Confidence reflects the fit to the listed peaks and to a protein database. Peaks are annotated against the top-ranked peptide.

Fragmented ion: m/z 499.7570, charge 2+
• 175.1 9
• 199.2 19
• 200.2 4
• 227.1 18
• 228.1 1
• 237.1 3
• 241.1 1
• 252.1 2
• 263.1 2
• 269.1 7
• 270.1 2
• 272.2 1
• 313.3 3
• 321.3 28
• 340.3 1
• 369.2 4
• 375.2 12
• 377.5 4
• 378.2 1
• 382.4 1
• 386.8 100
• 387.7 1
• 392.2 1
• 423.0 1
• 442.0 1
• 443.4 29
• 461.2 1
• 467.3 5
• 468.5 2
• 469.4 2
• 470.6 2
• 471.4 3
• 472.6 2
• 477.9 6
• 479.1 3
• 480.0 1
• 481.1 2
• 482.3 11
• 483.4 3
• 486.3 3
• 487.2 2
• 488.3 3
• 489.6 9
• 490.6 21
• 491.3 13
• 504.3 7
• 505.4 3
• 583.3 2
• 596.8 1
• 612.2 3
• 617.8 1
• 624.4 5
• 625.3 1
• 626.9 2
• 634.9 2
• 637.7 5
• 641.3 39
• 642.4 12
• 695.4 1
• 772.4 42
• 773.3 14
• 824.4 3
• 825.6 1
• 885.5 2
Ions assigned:
y1	175.1
a2	199.2
b2	227.1
y5(2+)	321.3
y3	375.2
y6(2+)	386.8
y7(2+)	443.4
a4	467.3
y4-H2O	486.3
parent-H2O(2+)	490.6
y4	504.3
b5	624.4
b5 isotope	625.3
y5	641.3
y5 isotope	642.4
y6	772.4
y6 isotope	773.3
b7	824.4
Matches:
1. LLMHEAER [99%]
PTMs: none
Monoisotopic mass: 997.5015 Da
Precursor error: -2.1 ppm
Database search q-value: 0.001
Precursor neutral mass: 997.499 Da

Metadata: The sample derives from Trypanosoma brucei brucei TREU927. Recorded for this sample: strain: TREU927; material: affinity-purified mitoribosomal small subunit assembly intermediate. Protein cleavage by trypsin. Instrument used: LTQ Orbitrap Elite. Fragment m/z values are accurate only to about 0.5.